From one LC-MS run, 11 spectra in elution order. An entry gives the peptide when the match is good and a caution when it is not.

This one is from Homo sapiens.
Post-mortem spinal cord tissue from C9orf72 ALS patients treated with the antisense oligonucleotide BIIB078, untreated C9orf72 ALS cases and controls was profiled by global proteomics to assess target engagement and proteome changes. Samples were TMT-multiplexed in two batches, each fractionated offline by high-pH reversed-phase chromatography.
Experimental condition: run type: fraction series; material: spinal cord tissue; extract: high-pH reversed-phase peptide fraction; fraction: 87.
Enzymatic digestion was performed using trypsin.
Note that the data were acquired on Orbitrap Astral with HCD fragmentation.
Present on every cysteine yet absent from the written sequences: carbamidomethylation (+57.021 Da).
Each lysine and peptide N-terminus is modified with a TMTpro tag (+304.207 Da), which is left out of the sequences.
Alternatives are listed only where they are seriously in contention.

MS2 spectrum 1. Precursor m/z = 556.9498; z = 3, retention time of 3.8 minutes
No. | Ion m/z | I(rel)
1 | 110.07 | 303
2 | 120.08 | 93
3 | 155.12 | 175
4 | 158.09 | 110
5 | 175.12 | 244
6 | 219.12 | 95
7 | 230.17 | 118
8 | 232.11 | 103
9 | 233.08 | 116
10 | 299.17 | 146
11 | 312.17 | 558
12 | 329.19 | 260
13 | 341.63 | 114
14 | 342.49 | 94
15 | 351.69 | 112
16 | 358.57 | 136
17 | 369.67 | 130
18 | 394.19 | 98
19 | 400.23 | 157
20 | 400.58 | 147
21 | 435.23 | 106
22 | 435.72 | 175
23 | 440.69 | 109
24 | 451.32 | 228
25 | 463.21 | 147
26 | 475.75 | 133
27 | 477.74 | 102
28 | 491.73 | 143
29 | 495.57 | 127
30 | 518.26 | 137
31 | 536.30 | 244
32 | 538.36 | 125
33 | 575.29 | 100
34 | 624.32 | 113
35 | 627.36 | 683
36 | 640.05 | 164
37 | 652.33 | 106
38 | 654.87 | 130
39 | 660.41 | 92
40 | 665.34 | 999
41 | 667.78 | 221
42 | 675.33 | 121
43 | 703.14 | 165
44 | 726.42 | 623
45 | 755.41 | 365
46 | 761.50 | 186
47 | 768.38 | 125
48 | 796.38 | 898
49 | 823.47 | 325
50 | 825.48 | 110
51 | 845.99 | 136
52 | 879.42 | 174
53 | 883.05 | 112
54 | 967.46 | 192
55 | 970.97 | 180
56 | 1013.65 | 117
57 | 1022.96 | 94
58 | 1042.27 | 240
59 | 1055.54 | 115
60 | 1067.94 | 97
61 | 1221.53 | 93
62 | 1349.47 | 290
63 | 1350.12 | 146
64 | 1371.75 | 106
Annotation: [(175.12, "y1"), (329.19, "y3"), (400.23, "y4"), (627.36, "y7"), (726.42, "y8"), (536.30, "b3"), (665.34, "b4"), (796.38, "b5"), (158.09, "y1-NH3"), (312.17, "y3-NH3"), (879.42, "b6-CH4SO"), (299.17, "int(GGLA)")]
Leading candidate: SSGEMM[Oxidation]VGGLAPGR, 98%
Share of listed intensity explained: 40% | Order not shown by the fragments: S1-G3, G8-L10, P12-G13

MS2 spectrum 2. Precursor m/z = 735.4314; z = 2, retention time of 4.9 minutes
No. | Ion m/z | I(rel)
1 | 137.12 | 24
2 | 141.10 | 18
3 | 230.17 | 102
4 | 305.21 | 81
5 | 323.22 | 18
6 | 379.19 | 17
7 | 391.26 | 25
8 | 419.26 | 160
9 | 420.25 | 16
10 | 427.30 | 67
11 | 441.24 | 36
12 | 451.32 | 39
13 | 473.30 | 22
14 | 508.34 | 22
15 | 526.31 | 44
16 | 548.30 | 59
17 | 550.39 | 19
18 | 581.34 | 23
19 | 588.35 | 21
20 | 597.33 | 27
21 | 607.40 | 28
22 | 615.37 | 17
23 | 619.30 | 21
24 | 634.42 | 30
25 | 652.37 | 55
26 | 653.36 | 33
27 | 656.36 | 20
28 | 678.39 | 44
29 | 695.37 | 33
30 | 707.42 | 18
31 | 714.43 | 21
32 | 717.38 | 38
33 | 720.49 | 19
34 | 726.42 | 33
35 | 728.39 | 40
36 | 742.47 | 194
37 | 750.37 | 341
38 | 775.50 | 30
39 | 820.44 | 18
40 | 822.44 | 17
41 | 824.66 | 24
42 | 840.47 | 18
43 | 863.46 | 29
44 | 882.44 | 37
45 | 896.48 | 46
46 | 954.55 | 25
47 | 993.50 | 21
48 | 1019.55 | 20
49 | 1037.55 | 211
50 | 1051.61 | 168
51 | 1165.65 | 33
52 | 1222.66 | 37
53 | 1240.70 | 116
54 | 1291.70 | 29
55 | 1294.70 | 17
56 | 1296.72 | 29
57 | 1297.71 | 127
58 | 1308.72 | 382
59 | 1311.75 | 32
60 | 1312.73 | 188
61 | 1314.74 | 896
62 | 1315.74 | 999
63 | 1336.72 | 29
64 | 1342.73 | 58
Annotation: [(451.32, "y1"), (508.34, "y2"), (607.40, "y3"), (720.49, "y4"), (954.55, "y6"), (1051.61, "y7"), (526.31, "y7(2+)"), (419.26, "b1"), (750.37, "b4"), (863.46, "b5"), (1019.55, "b7"), (840.47, "y5-NH3"), (420.25, "y5-H2O(2+)"), (391.26, "a1"), (726.42, "precursor-H2O(2+)"), (305.21, "cleaved tag")]
Leading candidate: NPPDIVGK and a sodium ion in place of a proton (+21.982 Da), position not fixed by the fragments, 90%

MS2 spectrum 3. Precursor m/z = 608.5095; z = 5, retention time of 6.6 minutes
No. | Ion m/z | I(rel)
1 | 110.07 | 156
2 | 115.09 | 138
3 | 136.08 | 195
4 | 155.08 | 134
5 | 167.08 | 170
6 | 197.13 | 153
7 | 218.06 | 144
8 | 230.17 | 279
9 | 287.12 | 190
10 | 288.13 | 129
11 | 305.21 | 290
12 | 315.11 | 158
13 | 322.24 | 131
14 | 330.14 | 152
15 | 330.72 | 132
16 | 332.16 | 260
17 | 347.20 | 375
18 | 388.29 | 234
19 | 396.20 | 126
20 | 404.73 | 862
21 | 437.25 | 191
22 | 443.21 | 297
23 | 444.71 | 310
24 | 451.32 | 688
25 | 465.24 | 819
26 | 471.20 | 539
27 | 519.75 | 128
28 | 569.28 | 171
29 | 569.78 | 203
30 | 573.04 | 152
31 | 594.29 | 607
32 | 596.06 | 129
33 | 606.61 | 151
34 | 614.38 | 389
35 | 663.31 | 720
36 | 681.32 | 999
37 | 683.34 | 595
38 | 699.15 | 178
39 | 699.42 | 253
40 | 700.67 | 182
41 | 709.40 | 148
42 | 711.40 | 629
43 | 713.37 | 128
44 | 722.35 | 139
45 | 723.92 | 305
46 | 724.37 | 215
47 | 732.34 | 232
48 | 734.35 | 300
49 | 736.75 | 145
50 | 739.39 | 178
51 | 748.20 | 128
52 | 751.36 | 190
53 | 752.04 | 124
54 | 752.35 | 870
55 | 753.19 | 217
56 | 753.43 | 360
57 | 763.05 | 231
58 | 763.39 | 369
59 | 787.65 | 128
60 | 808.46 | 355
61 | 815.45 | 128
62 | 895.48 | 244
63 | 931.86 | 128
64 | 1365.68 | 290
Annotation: [(451.32, "y1"), (614.38, "y2"), (711.40, "y3"), (808.46, "y4"), (404.73, "y4(2+)"), (763.05, "y17(3+)"), (465.24, "b1"), (594.29, "b2"), (681.32, "b3"), (752.35, "b4"), (663.31, "b3-H2O"), (734.35, "b4-H2O"), (437.25, "a1"), (155.08, "int(PG)"), (197.13, "int(PV)"), (218.06, "int(GC)"), (315.11, "int(PGC)"), (136.08, "Y immonium"), (305.21, "cleaved tag"), (763.39, "y17(3+) 13C")]
Leading candidate: CESAPGCGVWQRPVIDNPN[Ammonia-loss]YK, 40%

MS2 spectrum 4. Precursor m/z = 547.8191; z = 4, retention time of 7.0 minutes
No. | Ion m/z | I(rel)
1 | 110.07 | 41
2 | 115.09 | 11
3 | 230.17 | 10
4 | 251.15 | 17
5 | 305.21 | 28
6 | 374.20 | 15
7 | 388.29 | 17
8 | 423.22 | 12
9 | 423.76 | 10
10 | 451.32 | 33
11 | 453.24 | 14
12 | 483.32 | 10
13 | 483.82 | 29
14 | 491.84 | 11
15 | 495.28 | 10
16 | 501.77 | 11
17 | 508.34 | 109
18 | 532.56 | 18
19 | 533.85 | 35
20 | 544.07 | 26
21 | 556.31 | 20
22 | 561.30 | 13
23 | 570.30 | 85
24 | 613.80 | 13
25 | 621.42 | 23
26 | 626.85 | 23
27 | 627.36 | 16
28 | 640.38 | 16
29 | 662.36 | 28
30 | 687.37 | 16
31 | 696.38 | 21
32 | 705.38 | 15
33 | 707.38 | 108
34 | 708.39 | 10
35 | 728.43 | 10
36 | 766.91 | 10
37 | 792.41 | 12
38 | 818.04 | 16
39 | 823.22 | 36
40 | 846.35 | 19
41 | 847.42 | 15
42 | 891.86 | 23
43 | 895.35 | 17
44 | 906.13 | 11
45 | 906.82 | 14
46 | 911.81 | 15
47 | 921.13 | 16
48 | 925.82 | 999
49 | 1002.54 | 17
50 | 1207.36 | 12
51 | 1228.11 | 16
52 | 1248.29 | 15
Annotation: [(451.32, "y1"), (508.34, "y2"), (621.42, "y3"), (792.41, "b4"), (1002.54, "b6"), (570.30, "b7(2+)"), (626.85, "b8(2+)"), (662.36, "b9(2+)"), (561.30, "b7-H2O(2+)"), (110.07, "H immonium"), (305.21, "cleaved tag")]
Leading candidate: EEQTPLHIASRLGK selected as M+1, 90%
Share of listed intensity explained: 19% | Order not shown by the fragments: E1-T4, P5-L6, S10-R11

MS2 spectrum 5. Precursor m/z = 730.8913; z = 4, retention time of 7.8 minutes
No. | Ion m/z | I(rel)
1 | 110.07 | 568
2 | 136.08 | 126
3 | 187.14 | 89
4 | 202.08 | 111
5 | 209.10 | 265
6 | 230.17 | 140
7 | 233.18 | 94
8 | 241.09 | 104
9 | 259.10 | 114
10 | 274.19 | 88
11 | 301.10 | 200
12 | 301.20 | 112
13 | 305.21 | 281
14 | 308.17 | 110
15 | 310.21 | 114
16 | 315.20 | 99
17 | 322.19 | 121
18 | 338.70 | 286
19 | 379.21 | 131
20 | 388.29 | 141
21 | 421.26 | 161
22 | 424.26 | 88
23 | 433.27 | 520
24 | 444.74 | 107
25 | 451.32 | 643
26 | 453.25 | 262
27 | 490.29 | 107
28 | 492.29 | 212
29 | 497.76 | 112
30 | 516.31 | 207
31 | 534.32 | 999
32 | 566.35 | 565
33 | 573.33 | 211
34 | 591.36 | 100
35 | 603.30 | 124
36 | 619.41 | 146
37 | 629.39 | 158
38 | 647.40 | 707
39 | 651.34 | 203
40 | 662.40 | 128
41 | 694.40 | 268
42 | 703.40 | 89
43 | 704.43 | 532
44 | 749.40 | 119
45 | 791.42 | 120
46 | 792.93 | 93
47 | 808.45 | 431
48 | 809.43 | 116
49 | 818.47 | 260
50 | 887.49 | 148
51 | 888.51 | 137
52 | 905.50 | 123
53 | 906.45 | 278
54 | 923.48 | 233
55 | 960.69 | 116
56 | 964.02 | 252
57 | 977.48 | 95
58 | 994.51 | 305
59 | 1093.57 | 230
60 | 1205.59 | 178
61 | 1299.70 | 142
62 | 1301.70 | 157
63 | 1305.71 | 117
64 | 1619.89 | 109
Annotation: [(451.32, "y1"), (566.35, "y2"), (694.40, "y3"), (808.45, "y4"), (923.48, "y5"), (994.51, "y6"), (497.76, "y6(2+)"), (1093.57, "y7"), (651.34, "y9(2+)"), (792.93, "y12(2+)"), (433.27, "b1"), (534.32, "b2"), (647.40, "b3"), (704.43, "b4"), (818.47, "b5"), (905.50, "b6"), (1619.89, "b13"), (964.02, "b16(2+)"), (338.70, "y3-H2O(2+)"), (791.42, "y4-NH3"), (906.45, "y5-NH3"), (977.48, "y6-NH3"), (516.31, "b2-H2O"), (629.39, "b3-H2O"), (887.49, "b6-H2O"), (1205.59, "b9-H2O"), (619.41, "a3"), (202.08, "int(NS)"), (209.10, "int(HA)"), (241.09, "int(GNS-H2O)"), (259.10, "int(GNS)"), (308.17, "int(HAV)"), (322.19, "int(IHA)"), (379.21, "int(HAVA)"), (421.26, "int(GLIH)"), (110.07, "H immonium"), (305.21, "cleaved tag")]
Leading candidate: QTIGNSCGTIGLIHAVAN[Deamidated]NQDK, 60%; else QTIGNSCGTIGLIHAVANN[Deamidated]QDK, 40%
These differ only in where the modification sits.

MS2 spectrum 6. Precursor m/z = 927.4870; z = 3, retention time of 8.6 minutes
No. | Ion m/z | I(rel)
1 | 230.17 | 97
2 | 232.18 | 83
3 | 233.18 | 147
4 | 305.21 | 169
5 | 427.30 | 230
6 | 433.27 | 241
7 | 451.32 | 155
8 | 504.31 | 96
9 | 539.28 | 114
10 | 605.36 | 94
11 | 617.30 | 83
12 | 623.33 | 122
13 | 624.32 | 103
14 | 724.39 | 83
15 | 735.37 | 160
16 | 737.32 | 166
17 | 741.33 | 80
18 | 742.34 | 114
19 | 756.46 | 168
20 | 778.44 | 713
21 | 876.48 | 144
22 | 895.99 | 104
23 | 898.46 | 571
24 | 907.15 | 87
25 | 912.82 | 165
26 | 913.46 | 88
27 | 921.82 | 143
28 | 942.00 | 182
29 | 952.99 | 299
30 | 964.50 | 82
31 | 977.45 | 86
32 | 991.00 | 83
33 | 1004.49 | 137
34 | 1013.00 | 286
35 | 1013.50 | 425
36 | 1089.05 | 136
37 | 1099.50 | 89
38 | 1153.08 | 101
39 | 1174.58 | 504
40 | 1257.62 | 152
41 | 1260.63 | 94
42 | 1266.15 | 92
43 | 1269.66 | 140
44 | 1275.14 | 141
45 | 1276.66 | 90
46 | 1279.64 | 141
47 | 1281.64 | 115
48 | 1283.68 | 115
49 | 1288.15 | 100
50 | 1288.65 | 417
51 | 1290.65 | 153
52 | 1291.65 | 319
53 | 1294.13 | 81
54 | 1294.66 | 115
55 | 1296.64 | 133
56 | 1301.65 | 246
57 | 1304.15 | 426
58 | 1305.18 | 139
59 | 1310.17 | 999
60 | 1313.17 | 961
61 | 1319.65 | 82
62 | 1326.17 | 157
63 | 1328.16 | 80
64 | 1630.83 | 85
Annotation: [(451.32, "y1"), (756.46, "y4"), (1269.66, "y9"), (942.00, "y14(2+)"), (1174.58, "y19(2+)"), (433.27, "b1"), (504.31, "b2"), (605.36, "b3"), (898.46, "b6"), (1013.00, "b16(2+)"), (1004.49, "b16-NH3(2+)"), (921.82, "precursor-NH3(3+)"), (305.21, "cleaved tag"), (1013.50, "b16(2+) 13C")]
Leading candidate: QATVGDINTERPGMLDFTGK with a sodium ion in place of a proton (+21.982 Da); the site is not settled, 40%

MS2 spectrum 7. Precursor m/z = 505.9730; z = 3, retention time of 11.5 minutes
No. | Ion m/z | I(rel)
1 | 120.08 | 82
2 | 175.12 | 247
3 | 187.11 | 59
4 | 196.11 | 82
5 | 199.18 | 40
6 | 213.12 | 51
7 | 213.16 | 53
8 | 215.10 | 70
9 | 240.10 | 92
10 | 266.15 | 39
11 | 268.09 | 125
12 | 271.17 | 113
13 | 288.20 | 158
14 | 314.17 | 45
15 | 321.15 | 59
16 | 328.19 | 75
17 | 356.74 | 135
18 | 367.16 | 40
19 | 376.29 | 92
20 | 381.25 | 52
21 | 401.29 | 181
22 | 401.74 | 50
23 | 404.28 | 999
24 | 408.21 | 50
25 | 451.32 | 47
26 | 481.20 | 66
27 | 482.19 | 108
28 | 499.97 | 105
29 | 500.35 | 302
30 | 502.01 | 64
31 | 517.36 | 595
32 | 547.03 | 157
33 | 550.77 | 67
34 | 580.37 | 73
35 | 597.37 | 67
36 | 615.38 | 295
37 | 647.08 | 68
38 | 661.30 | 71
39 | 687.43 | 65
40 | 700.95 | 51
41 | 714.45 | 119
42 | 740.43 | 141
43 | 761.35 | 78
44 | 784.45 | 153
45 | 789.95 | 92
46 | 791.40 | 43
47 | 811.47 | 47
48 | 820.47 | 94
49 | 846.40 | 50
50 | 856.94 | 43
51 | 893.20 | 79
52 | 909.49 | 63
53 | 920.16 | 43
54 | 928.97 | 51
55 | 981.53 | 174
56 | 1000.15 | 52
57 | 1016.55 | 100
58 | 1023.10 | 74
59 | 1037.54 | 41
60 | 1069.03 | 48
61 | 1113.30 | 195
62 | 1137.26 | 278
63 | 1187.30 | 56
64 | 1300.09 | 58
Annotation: [(175.12, "y1"), (288.20, "y2"), (401.29, "y3"), (500.35, "y4"), (615.38, "y5"), (714.45, "y6"), (811.47, "y7"), (404.28, "b1"), (517.36, "b2"), (1016.55, "b7"), (271.17, "y2-NH3"), (597.37, "y5-H2O"), (981.53, "y9-H2O"), (687.43, "b4-H2O"), (784.45, "b5-H2O"), (376.29, "a1"), (499.97, "precursor-H2O(3+)"), (187.11, "int(VD-CO)"), (213.16, "int(VI)"), (215.10, "int(VD)"), (314.17, "int(VDV)"), (328.19, "int(DVI)")]
Leading candidate: VLSTD[Dehydrated]VDVILR, 60%; else VLST[Dehydrated]DVDVILR, 15%; else VLS[Dehydrated]TDVDVILR, 10%
These differ only in where the modification sits.

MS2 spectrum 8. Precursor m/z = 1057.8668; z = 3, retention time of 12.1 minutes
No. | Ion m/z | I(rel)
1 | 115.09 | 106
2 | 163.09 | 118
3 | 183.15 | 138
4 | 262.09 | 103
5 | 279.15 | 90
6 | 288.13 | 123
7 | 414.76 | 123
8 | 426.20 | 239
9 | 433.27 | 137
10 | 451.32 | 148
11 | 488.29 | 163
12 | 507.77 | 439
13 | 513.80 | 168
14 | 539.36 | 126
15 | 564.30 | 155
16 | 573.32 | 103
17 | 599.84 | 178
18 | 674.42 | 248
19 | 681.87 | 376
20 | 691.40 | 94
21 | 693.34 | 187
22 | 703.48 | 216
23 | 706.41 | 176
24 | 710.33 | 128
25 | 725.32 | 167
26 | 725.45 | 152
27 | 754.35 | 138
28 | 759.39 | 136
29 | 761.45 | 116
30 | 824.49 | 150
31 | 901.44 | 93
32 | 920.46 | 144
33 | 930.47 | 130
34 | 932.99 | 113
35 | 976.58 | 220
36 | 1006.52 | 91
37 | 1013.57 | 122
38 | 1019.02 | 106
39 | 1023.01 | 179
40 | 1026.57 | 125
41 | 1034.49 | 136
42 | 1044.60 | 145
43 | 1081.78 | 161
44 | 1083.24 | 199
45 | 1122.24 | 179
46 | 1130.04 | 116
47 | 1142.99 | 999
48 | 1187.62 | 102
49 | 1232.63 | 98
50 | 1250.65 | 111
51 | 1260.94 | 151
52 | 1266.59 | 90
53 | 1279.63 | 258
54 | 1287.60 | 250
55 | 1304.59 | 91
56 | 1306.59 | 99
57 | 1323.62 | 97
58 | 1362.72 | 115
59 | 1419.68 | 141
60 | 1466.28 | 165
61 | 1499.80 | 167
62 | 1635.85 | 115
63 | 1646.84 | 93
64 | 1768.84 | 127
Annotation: [(920.46, "y7"), (433.27, "b1"), (674.42, "b3"), (761.45, "b4"), (1250.65, "b8"), (1304.59, "y11-NH3"), (1232.63, "b8-H2O")]
Leading candidate: QLQSLTCDLESLRGTNESLERQ[Deamidated]MR selected as M+2, 45%; else QLQSLTCDLESLRGTN[Deamidated]ESLERQMR selected as M+2, 15%

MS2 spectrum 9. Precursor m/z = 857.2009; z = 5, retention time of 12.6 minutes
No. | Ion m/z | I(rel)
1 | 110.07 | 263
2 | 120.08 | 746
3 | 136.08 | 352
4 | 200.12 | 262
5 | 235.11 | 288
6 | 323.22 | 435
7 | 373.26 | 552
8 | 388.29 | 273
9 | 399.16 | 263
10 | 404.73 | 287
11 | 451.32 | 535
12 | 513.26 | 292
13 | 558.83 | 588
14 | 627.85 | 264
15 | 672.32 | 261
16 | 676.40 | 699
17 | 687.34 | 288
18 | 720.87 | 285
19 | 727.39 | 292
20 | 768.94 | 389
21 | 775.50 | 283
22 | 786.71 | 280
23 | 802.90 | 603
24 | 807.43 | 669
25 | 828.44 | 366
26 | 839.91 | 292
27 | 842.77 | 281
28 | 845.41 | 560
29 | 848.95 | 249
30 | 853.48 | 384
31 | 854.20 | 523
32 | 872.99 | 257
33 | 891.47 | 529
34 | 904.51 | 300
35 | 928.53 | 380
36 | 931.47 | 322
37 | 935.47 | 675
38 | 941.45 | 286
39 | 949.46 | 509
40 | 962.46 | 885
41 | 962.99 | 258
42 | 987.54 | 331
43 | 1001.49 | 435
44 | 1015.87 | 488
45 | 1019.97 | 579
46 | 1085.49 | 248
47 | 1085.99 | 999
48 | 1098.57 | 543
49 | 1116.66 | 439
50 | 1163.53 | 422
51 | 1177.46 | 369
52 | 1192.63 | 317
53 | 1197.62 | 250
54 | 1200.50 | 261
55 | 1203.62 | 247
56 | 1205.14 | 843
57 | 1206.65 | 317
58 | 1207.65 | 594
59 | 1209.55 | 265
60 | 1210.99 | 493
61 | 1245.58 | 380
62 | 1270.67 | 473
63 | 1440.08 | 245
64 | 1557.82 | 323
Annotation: [(962.46, "y17(2+)"), (1019.97, "y18(2+)"), (1085.49, "y19(2+)"), (1163.53, "y21(2+)"), (676.40, "b4"), (807.43, "b5"), (120.08, "F immonium"), (136.08, "Y immonium"), (1085.99, "y19(2+) 13C")]
Leading candidate: LSGNMFSTGSGNTYAYGVMDSGYRPNLSPEEAYDLGR selected as M+1, 60%

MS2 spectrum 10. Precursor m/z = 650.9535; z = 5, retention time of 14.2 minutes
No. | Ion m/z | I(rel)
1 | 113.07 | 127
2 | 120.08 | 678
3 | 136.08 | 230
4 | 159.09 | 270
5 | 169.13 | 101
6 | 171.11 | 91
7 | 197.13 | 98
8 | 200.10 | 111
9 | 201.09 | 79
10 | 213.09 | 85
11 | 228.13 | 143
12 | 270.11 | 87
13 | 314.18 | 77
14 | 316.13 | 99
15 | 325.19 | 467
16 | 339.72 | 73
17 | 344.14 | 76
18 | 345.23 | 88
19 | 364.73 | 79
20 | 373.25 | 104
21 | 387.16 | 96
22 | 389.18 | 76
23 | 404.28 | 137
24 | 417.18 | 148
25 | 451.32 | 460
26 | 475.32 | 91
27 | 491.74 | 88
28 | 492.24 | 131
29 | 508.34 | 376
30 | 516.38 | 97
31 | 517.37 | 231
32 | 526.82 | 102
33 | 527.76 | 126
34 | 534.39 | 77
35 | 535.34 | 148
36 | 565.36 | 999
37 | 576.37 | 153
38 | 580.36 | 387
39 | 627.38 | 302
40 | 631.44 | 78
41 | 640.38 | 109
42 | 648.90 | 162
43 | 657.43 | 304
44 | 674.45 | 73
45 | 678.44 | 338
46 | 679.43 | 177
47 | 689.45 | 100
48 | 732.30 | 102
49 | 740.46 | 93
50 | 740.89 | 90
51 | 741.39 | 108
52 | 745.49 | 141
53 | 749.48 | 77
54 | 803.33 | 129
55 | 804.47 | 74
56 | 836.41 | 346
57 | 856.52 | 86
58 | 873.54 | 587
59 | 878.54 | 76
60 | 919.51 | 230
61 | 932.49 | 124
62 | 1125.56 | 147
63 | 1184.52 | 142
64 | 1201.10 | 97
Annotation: [(451.32, "y1"), (508.34, "y2"), (565.36, "y3"), (678.44, "y4"), (339.72, "y4(2+)"), (749.48, "y5"), (740.89, "y11(2+)"), (404.28, "b1"), (517.37, "b2"), (873.54, "b5"), (535.34, "b7(2+)"), (648.90, "b9(2+)"), (856.52, "b5-NH3"), (526.82, "b7-NH3(2+)"), (640.38, "b9-NH3(2+)"), (169.13, "int(PV-CO)"), (171.11, "int(VA)"), (197.13, "int(PV)"), (201.09, "int(AQ[Deamidated])"), (213.09, "int(PD)"), (228.13, "int(VQ)"), (270.11, "int(PDG)"), (316.13, "int(WE)"), (325.19, "int(PVQ)"), (387.16, "int(WEA)"), (417.18, "int(PDGF)"), (120.08, "F immonium"), (159.09, "W immonium"), (741.39, "y11(2+) 13C")]
Leading candidate: VLRAQ[Deamidated]PVQVAEGSEPDGFWEALGGK selected as M+1, 90%
Share of listed intensity explained: 57% | Order not shown by the fragments: R3-Q5, P6-V7, Q8-V9, A10-E14, P15-E20

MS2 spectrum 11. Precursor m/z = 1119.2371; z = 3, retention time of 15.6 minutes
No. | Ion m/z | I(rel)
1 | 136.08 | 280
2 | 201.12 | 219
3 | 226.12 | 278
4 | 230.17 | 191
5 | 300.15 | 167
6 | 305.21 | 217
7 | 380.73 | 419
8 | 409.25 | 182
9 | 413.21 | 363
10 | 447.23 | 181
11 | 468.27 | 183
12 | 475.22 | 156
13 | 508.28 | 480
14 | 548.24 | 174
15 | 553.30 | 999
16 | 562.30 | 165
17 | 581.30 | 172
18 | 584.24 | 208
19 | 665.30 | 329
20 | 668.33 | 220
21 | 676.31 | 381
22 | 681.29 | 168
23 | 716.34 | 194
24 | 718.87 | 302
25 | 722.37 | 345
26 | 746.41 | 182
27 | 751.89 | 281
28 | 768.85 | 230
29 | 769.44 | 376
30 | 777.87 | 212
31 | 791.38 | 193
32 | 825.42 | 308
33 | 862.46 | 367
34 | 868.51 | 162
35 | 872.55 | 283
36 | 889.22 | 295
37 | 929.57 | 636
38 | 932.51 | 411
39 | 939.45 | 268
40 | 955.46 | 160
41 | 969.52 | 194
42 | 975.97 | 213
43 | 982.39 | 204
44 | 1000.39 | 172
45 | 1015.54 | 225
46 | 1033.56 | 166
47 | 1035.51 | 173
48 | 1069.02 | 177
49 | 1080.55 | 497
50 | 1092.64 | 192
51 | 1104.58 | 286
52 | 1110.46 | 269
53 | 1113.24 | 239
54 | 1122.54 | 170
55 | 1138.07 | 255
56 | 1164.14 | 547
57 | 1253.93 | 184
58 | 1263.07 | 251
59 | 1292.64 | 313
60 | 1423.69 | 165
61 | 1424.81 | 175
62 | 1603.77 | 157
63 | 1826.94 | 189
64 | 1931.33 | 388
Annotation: [(468.27, "b1"), (769.44, "b4"), (932.51, "b5"), (1033.56, "b6"), (1104.58, "b7"), (1015.54, "b6-H2O"), (1113.24, "precursor-H2O(3+)"), (136.08, "Y immonium"), (305.21, "cleaved tag")]
Leading candidate: YTLSYTAGPQGSPLSDPDVQITGNNIMLV, 60%